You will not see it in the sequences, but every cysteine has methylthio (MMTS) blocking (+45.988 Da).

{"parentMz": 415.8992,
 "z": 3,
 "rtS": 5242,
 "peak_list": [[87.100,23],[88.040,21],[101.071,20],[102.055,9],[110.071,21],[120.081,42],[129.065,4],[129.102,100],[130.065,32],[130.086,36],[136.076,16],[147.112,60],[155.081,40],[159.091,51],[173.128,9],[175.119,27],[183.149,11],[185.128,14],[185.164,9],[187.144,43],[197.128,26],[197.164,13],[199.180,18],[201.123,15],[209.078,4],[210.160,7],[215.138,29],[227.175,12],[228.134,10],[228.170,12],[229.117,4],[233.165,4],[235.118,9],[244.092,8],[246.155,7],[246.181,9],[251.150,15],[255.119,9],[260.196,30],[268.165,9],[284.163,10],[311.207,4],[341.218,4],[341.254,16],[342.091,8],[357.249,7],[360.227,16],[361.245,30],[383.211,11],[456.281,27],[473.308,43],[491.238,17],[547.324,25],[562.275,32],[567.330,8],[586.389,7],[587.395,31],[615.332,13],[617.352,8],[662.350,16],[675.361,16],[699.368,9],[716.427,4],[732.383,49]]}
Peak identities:
m/z 147.112: y1 +K
m/z 260.196: y2 +L
m/z 361.245: y3 +T
m/z 547.324: y4 +W
m/z 662.350: y5 +D
m/z 228.170: b2 +KV
m/z 341.254: b3 +L
m/z 456.281: b4 +D
m/z 699.368: b6 +QD
m/z 129.102: y1-H2O
m/z 130.086: y1-NH3
m/z 210.160: b2-H2O
m/z 284.163: b5-NH3(2+)
m/z 88.040: immonium D
m/z 101.071: immonium Q
m/z 159.091: immonium W
Likeliest peptide: KVLDQDWTLK
Est. probability: 0.99
Other candidates: nothing close
Mods: none
Molecular formula: C57H92N14O17
Precursor error: -0.6 ppm
Intensity explained: 38%
Bond coverage: 8 of 9
Organism: Saccharomyces cerevisiae

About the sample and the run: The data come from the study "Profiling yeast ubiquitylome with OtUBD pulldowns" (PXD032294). Sample organism: Saccharomyces cerevisiae. Sample conditions: material: whole cell lysate, affinity pulldown eluate; medium: YPD; time: mid-exponential phase. Peptides were generated by digestion with trypsin. Analysis was carried out on Q Exactive.